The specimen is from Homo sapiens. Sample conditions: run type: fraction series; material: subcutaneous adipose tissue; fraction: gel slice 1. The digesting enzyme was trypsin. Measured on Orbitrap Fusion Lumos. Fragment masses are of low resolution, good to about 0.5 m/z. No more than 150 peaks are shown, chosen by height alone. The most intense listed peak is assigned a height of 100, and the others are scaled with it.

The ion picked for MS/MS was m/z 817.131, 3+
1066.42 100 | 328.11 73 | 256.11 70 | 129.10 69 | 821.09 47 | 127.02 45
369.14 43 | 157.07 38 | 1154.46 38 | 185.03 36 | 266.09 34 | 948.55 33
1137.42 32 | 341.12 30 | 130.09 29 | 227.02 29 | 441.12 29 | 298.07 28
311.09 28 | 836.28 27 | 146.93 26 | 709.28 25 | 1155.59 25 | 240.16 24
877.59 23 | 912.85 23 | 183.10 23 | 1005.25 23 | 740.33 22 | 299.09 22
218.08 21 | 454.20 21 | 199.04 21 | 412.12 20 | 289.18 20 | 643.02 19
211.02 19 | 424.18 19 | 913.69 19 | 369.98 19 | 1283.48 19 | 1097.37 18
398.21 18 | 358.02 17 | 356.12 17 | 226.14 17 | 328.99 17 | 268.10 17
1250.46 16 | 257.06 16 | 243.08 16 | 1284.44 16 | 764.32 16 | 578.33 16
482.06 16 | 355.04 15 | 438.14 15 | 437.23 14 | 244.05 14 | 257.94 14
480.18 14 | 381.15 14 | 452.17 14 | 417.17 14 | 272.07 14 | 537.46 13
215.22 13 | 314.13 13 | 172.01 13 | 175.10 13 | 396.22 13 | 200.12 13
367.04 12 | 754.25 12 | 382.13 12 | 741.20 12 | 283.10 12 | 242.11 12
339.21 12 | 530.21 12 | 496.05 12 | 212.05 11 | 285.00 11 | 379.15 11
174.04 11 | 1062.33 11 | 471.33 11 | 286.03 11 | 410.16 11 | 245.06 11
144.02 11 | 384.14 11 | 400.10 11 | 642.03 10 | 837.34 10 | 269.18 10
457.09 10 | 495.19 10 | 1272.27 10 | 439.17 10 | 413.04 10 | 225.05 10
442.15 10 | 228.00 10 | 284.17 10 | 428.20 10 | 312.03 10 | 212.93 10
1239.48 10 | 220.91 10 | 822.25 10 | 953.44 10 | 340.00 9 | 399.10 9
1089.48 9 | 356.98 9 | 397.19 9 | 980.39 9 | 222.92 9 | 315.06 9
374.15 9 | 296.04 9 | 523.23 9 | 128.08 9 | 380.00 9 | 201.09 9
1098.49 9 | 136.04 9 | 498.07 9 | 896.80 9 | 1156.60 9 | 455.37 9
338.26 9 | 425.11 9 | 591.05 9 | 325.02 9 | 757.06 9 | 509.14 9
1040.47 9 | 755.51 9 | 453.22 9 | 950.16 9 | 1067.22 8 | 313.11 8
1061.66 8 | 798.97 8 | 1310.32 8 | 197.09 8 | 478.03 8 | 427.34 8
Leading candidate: GVK[+43.0058]LLAALLEDEGGSGRPLLQAAK, 0.90
Mods: carbamylation on K3 | Monoisotopic mass: 2448.3700 Da | Share of listed intensity explained: 25% | Backbone bonds with an ion: 19 of 23 | Protein match: Talin-1 (TLN1, Q9Y490) | Species: Homo sapiens | Neutral mass: 2448.371 Da | Order taken from the database: G1-V2, E10-D11, G16-R17, P18-L19
Ion assignments: b3 328.11; a2 or y1-H2O 129.10; y16++ 821.09; b2 157.07; y12 1154.46; y19++ 948.55; b4 441.12; y1 146.93; y12 13C 1155.59; y17++ 877.59; y18++ 912.85; y7 740.33; y2 218.08; y3 289.18; y13 1283.48; y11 1097.37; y13 13C 1284.44; y15++ 764.32; y4 417.17; y7 13C 741.20; y5 530.21; b4 13C 442.15; y9 953.44; y11 13C 1098.49; y10 1040.47; y21++ 1061.66